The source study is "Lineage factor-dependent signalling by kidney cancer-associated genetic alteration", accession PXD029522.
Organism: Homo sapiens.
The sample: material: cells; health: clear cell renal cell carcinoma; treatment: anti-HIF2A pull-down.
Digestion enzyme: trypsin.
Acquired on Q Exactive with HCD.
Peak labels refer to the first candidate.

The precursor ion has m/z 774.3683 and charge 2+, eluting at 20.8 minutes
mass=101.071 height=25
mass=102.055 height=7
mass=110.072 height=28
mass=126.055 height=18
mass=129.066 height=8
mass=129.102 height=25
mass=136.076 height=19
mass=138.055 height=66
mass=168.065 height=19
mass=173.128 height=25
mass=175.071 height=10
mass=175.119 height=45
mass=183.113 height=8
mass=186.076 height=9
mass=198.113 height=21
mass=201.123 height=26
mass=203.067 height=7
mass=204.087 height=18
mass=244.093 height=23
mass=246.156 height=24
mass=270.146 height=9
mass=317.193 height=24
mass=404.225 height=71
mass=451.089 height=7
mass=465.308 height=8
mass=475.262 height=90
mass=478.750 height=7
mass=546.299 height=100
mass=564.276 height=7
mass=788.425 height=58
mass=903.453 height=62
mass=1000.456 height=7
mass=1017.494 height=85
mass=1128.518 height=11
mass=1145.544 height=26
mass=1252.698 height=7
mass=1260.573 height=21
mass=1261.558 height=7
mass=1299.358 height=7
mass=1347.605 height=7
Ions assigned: 175.119: y1+, 246.156: y2+, 317.193: y3+, 404.225: y4+, 475.262: y5+, 546.299: y6+, 788.425: y7+, 903.453: y8+, 1017.494: y9+, 1145.544: y10+, 1260.573: y11+, 1347.605: y12+, 201.123: b2+, 1128.518: y10-NH3+, 564.276: y10-H2O++, 183.113: b2-H2O+, 270.146: b3-H2O+, 173.128: a2+, 175.071: internal-SS, 203.067: internal-SD, 244.093: internal-DQ, 101.071: immonium Q
Sequence: LSSDQNDK[Glutaryl]AASAAR
Confidence in the match: 0.90
Alternative assignments: nothing close
Formula: C61H102N20O27
Calculated monoisotopic mass: 1546.7223 Da
Cleavages seen: 12 of 13
Taxon: Homo sapiens
Measured neutral mass: 1546.722 Da
Order taken from the database: L1-S2